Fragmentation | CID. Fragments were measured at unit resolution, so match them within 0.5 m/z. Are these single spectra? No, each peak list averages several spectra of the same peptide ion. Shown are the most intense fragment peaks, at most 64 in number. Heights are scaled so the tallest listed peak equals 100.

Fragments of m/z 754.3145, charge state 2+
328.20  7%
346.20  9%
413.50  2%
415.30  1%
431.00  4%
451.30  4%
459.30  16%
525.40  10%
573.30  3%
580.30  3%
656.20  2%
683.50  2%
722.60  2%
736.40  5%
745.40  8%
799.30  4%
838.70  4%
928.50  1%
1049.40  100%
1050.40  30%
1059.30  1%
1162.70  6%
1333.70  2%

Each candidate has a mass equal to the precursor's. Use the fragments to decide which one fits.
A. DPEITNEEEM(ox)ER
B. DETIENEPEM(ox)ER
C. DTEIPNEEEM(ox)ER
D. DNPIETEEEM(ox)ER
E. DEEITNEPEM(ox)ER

C, namely DTEIPNEEEM(ox)ER. Count of matched b and y ions: 6 for A, 9 for B, 11 for C, 6 for D and 4 for E.

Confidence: 99%
Fragment assignments: {"b3-H2O": 328.20, "b3": 346.20, "y3": 451.30, "b4": 459.30, "y8²⁺": 525.40, "y4": 580.30, "precursor-H2O²⁺": 745.40, "b7": 799.30, "b8": 928.50, "y8": 1049.40, "y8 iso1": 1050.40, "y9": 1162.70, "b11": 1333.70}